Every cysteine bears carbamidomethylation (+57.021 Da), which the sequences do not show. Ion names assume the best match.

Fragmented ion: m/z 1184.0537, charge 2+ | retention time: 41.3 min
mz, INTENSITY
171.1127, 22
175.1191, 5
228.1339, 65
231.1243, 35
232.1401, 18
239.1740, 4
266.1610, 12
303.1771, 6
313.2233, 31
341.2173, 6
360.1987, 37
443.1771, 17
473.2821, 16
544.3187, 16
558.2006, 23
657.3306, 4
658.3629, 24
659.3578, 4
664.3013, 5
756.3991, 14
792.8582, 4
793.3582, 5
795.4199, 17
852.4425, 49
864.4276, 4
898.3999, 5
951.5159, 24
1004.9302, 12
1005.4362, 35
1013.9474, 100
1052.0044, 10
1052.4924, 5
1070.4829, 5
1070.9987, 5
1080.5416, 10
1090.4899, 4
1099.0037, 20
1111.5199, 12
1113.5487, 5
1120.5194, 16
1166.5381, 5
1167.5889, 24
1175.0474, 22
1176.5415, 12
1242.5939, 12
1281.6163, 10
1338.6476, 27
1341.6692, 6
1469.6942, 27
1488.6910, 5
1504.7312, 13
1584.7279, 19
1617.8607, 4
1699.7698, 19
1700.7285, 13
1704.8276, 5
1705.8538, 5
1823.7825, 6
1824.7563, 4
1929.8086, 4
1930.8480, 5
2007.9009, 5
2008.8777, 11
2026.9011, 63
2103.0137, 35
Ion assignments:
175.12: y1
232.14: y2
303.18: y3
360.20: y4
473.28: y5
544.32: y6
658.36: y7
795.42: y8
852.44: y9
951.52: y10
1080.54: y11
1167.59: y12
1281.62: y13
1338.65: y14
1469.69: y15
1584.73: y16
792.86: y16^2
2026.90: y20
1013.95: y20^2
1070.48: y21^2
1099.00: y22^2
171.11: b2
228.13: b3
341.22: b4
1823.78: b18
2007.90: b20
2008.88: y20-H2O
1004.93: y20-H2O^2
1005.44: y20-NH3^2
1090.49: y22-NH3^2
313.22: a4
1175.05: prec-H2O^2
443.18: int. PTED
558.20: int. PTEDD
793.36: y16^2 M+1
Peptide call: AVGLPTEDDMGNSEVGHNALGAGR
Confidence: confident
Competing matches: none close
Theoretical neutral mass: 2366.0921 Da; Mass error: +0.3 ppm; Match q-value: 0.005; Order taken from the database: A1-V2, P5-D8

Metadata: Peptides were generated by digestion with trypsin. Measured on Q Exactive HF.